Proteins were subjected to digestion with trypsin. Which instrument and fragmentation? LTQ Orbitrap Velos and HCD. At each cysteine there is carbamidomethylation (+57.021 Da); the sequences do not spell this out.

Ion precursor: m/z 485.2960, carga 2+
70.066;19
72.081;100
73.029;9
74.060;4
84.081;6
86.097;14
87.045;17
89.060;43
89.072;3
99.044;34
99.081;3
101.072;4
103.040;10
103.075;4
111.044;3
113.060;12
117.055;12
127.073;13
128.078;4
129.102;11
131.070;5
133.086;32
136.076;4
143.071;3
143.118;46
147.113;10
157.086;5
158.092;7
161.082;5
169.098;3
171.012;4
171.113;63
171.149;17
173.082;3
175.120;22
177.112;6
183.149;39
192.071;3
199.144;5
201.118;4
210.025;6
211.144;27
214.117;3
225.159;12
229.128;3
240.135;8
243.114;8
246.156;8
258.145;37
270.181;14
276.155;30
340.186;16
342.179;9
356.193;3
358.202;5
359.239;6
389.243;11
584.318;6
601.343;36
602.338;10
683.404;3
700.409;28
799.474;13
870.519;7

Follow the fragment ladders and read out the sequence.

Precursor at m/z 485.2960 and 2+, hence neutral mass 968.577 Da.

y ladder (C-terminus first), start = water + proton (19.018):
y1 175.120: +156.102 = R
y2 246.156: +71.036 = A
y3 359.239: +113.083 = L/I
y5 601.343: +242.104 = a gap that may be N + Q (this step gives no order)
y6 700.409: +99.066 = V
y7 799.474: +99.065 = V
y8 870.519: +71.045 = A
Gap from the last y ion to MH+: 99.07 = V

Reading the b ions from the N-terminus, with a proton (1.007) as the start:
b2 171.113: +170.106 = a gap that may be A + V, or G + L/I (this step gives no order)
b3 270.181: +99.068 = V

Reading, N- to C-terminus: VAVV[242.104 Da]LAR (unresolved stretches are given as masses). L = Leu or Ile.

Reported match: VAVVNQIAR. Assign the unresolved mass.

The gap of 242.104 is NQ, calculated 242.102.
Whole peptide: calculated 968.577 Da, measured 968.577.

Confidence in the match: 99%
Peak identities: 175.120 is y1, 246.156 is y2, 359.239 is y3, 601.343 is y5, 700.409 is y6, 799.474 is y7, 870.519 is y8, 171.113 is b2, 270.181 is b3, 158.092 is y1-NH3, 229.128 is y2-NH3, 584.318 is y5-NH3, 143.118 is a2, 171.149 is int VV-CO, 199.144 is int VV, 214.117 is int VN, 342.179 is int VNQ, 356.193 is int NQI, 72.081 is immonium V, 86.097 is immonium L/I, 101.072 is immonium Q